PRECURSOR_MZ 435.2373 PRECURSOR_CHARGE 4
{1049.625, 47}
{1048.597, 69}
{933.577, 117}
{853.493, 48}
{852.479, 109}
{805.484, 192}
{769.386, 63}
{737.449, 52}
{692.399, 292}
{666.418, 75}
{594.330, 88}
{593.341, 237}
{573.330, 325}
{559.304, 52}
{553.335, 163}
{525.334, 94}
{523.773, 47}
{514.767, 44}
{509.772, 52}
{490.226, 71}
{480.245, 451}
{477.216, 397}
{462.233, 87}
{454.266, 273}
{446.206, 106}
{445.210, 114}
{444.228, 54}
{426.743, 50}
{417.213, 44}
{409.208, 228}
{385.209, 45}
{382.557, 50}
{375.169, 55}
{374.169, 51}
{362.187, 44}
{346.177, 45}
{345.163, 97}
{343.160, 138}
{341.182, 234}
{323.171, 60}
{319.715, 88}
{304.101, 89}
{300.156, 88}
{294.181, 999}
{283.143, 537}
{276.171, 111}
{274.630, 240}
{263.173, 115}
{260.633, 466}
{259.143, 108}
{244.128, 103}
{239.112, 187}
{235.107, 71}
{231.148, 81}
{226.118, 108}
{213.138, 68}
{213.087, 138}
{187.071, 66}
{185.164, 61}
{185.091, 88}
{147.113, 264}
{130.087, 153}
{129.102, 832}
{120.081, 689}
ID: MKDAFPDKLVLADFK (prob. 99%)
Matched intensity: 60%; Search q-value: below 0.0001
Fragment ions: 120.08 = imm F, 129.10 = y(1)-H2O, 130.09 = y(1)-NH3, 147.11 = y(1), 185.09 = int(PD-CO), 187.07 = int(DA), 213.09 = int(PD), 244.13 = int(KD), 276.17 = y(2)-H2O, 294.18 = y(2), 300.16 = int(LAD), 341.18 = int(PDK), 375.17 = b(3), 382.56 = y(10) 3+, 409.21 = y(3), 446.21 = b(4), 454.27 = int(PDKL), 462.23 = y(4)-H2O, 480.25 = y(4), 514.77 = b(9)-H2O 2+, 523.77 = b(9) 2+, 553.34 = int(PDKLV), 573.33 = y(10) 2+, 666.42 = int(PDKLVL), 692.40 = y(6), 805.48 = y(7), 933.58 = y(8), 1048.60 = y(9)

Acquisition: The material is from Maribacter sp. MAR_2009_72. Sample conditions: strain: MAR_2009_72 (DSM 29384); material: cells; medium: HaHa_100V with 0.3 g/L casamino acids; treatment: galactose; dose: 2 g/L; time: harvest at OD600 0.25. Digestion protease: trypsin. The spectra come from Q Exactive HF, and fragmentation was by HCD.